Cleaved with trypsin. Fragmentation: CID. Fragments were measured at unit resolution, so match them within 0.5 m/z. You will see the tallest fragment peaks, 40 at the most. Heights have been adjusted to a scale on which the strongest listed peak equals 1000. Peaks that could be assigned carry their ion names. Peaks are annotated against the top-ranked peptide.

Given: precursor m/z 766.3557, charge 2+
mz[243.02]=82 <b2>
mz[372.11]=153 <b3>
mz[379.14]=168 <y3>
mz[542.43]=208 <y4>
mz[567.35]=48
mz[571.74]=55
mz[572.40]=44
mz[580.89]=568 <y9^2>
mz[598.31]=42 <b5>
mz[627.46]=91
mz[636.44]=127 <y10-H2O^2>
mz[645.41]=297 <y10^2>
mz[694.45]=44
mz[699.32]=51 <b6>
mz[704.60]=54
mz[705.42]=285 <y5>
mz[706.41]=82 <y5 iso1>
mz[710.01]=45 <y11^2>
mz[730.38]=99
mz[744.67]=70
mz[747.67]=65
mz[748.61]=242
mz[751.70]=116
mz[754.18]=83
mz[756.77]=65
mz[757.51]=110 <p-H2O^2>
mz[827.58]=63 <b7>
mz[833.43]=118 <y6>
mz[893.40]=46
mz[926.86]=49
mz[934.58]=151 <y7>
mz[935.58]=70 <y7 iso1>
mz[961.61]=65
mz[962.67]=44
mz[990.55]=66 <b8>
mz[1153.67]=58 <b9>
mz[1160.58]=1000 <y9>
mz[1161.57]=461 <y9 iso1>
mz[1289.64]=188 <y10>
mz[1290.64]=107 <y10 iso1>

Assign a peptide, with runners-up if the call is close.
IEEPETQYYGFR
Posterior probability: 0.99

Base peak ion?
m/z 1160.58 is y9: the last 9 residues (PETQYYGFR), charge 1+.

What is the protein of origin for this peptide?
Uncharacterized protein (SAMN02745229_01928, A0A1M5Z2K8, Butyrivibrio fibrisolvens), residues 405 to 416.

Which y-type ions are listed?
y3, y4, y5, y6, y7, y9, y10 and y11.

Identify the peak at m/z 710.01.
Identity of m/z 710.01: y11^2 - the last 11 residues (EEPETQYYGFR), charge 2+.